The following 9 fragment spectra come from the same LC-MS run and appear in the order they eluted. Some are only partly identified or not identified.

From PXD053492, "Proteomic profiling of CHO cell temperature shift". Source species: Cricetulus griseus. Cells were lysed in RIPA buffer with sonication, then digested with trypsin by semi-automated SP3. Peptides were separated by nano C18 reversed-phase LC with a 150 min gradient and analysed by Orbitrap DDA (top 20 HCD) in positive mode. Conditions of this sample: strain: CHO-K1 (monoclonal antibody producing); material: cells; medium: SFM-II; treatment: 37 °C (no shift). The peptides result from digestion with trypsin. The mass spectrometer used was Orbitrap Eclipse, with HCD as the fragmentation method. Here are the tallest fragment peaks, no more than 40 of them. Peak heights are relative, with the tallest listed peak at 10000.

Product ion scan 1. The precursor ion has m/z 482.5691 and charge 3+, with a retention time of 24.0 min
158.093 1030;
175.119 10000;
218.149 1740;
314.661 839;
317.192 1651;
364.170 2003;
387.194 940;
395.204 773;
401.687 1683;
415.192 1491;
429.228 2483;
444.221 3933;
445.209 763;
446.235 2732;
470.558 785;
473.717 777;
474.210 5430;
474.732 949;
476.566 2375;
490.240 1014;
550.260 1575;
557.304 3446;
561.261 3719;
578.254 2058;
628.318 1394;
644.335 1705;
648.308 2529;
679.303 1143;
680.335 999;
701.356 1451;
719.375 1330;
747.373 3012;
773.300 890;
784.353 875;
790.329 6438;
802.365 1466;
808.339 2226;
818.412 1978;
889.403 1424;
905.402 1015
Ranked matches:
1) ARSELSGTT(-h2o)DEAAR (45%)
2) ARSELSGT(-h2o)TDEAAR (45%)
Same sequence; the site is what is uncertain.
Identified fragments, assuming the first: {"175.119": "y1", "317.192": "y3", "446.235": "y4", "561.261": "y5", "802.365": "y8", "401.687": "y8++", "889.403": "y9", "158.093": "b3++", "444.221": "b4", "557.304": "b5", "644.335": "b6", "701.356": "b7", "364.170": "y7-H2O++", "784.353": "y8-H2O", "476.566": "p-H2O+++"}

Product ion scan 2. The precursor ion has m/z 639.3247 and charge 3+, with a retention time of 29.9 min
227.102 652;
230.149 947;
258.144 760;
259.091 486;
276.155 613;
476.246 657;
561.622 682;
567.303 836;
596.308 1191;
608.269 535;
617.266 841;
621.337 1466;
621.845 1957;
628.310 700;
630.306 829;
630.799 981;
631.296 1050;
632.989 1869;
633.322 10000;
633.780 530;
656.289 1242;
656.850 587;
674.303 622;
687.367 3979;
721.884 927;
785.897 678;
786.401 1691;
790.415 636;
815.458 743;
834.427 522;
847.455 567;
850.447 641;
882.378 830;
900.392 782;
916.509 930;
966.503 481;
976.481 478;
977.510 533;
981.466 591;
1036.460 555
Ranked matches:
1) ESKEEAPEVTKPSQVEK as its M+1 isotope (99%)
Mods: none
Identified fragments: {"276.155": "y2", "687.367": "y6", "815.458": "y7", "916.509": "y8", "621.337": "y11++", "656.850": "y12++", "785.897": "y14++", "674.303": "b6", "900.392": "b8", "258.144": "y2-H2O", "656.289": "b6-H2O", "882.378": "b8-H2O", "632.989": "p-H2O+++", "633.322": "p-NH3+++", "227.102": "int. PE", "230.149": "int. TK", "259.091": "int. EE", "621.845": "y11++ isotope", "786.401": "y14++ isotope"}

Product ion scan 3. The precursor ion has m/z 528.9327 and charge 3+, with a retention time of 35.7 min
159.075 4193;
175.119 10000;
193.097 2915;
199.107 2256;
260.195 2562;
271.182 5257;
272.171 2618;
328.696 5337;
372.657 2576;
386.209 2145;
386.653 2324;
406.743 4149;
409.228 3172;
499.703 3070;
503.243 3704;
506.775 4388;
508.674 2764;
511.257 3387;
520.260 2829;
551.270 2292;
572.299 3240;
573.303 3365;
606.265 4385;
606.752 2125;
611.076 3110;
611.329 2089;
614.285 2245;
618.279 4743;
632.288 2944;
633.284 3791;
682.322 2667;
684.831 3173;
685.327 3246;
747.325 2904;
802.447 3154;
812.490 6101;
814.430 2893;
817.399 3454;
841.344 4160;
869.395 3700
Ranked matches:
1) SKDSHGC(cam)PEVNIIK as its M+1 isotope (70%)
Identified fragments: {"260.195": "y2", "812.490": "y7", "406.743": "y7++", "684.831": "y12++", "386.653": "b7++", "499.703": "b9++", "606.265": "b11++", "199.107": "b2-NH3", "685.327": "y12++ isotope"}

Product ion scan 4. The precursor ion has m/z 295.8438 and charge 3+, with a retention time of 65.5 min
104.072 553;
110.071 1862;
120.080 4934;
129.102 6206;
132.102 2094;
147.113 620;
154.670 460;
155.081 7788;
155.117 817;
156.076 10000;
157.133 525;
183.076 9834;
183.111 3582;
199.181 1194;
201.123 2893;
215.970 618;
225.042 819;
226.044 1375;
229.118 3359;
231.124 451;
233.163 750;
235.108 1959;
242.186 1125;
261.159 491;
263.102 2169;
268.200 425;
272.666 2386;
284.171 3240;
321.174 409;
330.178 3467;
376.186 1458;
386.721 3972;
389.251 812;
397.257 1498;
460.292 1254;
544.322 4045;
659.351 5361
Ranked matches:
1) LLDFIKH (99%)
Mods: none
Mass error: -2.7 ppm
Identified fragments: {"156.076": "y1", "284.171": "y2", "397.257": "y3", "544.322": "y4", "272.666": "y4++", "659.351": "y5", "330.178": "y5++", "386.721": "y6++", "321.174": "y5-H2O++", "199.181": "a2", "201.123": "int. LD-CO", "229.118": "int. LD", "233.163": "int. FI-CO", "235.108": "int. DF-CO", "242.186": "int. IK", "261.159": "int. FI", "263.102": "int. DF", "376.186": "int. LDF", "389.251": "int. FIK", "110.071": "immonium H", "120.080": "immonium F"}

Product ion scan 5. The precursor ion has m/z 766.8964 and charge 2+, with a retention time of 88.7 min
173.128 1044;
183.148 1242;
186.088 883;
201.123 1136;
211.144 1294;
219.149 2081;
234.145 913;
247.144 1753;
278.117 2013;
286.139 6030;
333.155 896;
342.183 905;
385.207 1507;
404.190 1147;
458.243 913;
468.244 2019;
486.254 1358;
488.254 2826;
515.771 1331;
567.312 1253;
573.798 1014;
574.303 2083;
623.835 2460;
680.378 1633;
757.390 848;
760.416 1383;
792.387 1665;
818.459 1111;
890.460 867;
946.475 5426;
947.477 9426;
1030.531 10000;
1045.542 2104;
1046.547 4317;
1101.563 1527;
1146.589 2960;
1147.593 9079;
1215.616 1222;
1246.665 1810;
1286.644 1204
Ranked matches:
1) VFANAPDSACVIGLR (90%)
Mods: none
Mass error: -2.2 ppm
Identified fragments: {"818.459": "y8", "1030.531": "y10", "515.771": "y10++", "1101.563": "y11", "1215.616": "y12", "1286.644": "y13", "247.144": "b2", "458.243": "y9-H2O++", "219.149": "a2", "333.155": "int. FAN", "404.190": "int. FANA"}

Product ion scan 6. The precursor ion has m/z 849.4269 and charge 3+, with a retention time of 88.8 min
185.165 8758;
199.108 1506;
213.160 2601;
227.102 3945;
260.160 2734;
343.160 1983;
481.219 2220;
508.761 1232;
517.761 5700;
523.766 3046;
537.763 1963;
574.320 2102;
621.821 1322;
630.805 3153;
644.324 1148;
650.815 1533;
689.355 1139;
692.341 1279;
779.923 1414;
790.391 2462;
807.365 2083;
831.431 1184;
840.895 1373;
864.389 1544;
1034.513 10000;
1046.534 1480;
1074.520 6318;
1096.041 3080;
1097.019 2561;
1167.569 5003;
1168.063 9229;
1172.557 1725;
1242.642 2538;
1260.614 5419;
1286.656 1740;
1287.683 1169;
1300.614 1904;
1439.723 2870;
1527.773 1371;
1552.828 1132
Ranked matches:
1) VIPSQEHLDGPLPEPFTN(deam)GEIQK (90%)
Mods: deamidation on N18
Mass error: -4.4 ppm
Identified fragments: {"574.320": "y5", "689.355": "y6", "790.391": "y7", "1034.513": "y9", "517.761": "y9++", "1260.614": "y11", "630.805": "y11++", "1527.773": "y14", "1167.569": "y21++", "213.160": "b2", "1286.656": "b12", "508.761": "y9-H2O++", "185.165": "a2", "199.108": "int. PE-CO", "227.102": "int. PE", "692.341": "int. PSQEHL", "1168.063": "y21++ isotope"}

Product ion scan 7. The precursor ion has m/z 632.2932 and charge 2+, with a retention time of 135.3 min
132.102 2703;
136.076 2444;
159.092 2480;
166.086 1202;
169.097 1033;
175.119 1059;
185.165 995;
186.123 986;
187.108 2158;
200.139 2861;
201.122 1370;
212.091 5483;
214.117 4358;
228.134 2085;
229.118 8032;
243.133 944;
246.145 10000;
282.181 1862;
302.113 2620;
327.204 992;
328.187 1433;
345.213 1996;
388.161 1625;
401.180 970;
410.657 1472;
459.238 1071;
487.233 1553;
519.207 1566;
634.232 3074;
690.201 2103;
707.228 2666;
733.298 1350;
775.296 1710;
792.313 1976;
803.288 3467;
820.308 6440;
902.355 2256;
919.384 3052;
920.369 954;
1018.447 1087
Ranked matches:
1) WDMC(cam)NLVVNL (99%)
Mods: carbamidomethylation on C4
Mass error: -5.5 ppm
Identified fragments: {"132.102": "y1", "246.145": "y2", "345.213": "y3", "302.113": "b2", "707.228": "b5", "820.308": "b6", "919.384": "b7", "1018.447": "b8", "228.134": "y2-H2O", "229.118": "y2-NH3", "327.204": "y3-H2O", "328.187": "y3-NH3", "690.201": "b5-NH3", "803.288": "b6-NH3", "902.355": "b7-NH3", "792.313": "a6", "186.123": "int. VN-CO", "214.117": "int. VN", "388.161": "int. C(cam)NL", "487.233": "int. C(cam)NLV", "519.207": "int. MC(cam)NL", "159.092": "immonium W"}

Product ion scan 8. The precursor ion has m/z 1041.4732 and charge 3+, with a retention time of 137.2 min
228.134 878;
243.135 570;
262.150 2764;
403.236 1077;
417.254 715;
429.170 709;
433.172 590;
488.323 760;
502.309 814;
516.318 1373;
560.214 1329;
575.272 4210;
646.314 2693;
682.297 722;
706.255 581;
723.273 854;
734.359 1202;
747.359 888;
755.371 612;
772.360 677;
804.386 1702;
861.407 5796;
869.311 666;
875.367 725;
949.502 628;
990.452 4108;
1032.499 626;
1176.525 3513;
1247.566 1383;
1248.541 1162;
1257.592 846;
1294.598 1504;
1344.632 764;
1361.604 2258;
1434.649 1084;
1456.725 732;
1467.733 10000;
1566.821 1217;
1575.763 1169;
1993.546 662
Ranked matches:
1) NAENMYYFSELALTLNAWEGGTAPTDSR as its M+1 isotope (98%)
Mods: none
Identified fragments: {"262.150": "y2", "575.272": "y5", "646.314": "y6", "747.359": "y7", "804.386": "y8", "861.407": "y9", "990.452": "y10", "1176.525": "y11", "1247.566": "y12", "1361.604": "y13", "1575.763": "y15", "429.170": "b4", "560.214": "b5", "723.273": "b6", "706.255": "b6-NH3", "869.311": "b7-NH3", "228.134": "int. LN", "243.135": "int. EL"}

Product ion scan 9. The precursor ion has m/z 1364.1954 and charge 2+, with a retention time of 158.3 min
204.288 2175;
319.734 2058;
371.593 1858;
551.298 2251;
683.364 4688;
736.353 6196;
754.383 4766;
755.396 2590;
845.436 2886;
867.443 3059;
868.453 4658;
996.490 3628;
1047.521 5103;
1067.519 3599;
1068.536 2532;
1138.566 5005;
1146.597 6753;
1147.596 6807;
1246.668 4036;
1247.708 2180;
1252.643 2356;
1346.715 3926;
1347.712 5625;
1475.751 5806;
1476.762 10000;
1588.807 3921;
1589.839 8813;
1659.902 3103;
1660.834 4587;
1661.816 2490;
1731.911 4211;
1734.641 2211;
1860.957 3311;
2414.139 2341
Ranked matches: no reliable match